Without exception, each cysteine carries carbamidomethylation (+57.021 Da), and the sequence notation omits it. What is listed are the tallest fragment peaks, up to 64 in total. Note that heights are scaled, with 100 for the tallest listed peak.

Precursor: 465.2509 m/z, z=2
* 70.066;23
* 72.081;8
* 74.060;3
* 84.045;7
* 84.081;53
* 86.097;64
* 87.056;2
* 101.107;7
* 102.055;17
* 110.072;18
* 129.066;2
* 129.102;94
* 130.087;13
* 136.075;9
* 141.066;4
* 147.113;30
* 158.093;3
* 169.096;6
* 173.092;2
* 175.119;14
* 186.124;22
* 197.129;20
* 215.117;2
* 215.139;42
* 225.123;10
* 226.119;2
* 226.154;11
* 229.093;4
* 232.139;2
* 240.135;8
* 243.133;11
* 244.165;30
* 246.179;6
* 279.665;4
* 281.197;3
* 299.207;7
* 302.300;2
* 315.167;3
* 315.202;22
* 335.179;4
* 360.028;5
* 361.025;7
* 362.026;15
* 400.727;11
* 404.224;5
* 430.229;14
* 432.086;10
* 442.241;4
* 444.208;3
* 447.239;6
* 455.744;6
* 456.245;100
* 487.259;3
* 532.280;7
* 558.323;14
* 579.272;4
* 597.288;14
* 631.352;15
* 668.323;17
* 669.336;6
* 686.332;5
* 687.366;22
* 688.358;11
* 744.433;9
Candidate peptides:
- ELEKDAPK, probability 99%
Modified residues: none
Elemental formula: C40H68N10O15
Calculated mass: 928.4866 Da
Mass error: +0.7 ppm
Share of listed intensity explained: 72%
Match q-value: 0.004
Precursor neutral mass: 928.487 Da
Cleavage: one end was not made by the enzyme
Annotated peaks: {"y1": 147.113, "y2": 244.165, "y3": 315.202, "y4": 430.229, "y5": 558.323, "y5++": 279.665, "y6": 687.366, "y7++": 400.727, "b2": 243.133, "b6": 686.332, "y1-H2O": 129.102, "y1-NH3": 130.087, "y2-H2O": 226.154, "y6-H2O++": 335.179, "b2-H2O": 225.123, "b5-H2O": 597.288, "b6-H2O": 668.323, "a1": 102.055, "a2": 215.139, "prec-H2O++": 456.245, "int AP": 169.096, "int KDA": 315.167, "int EKDA": 444.208, "immonium P": 70.066, "immonium E-H2O": 84.045, "immonium K-NH3": 84.081, "immonium L/I": 86.097, "immonium K": 101.107}

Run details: Cleaved with trypsin.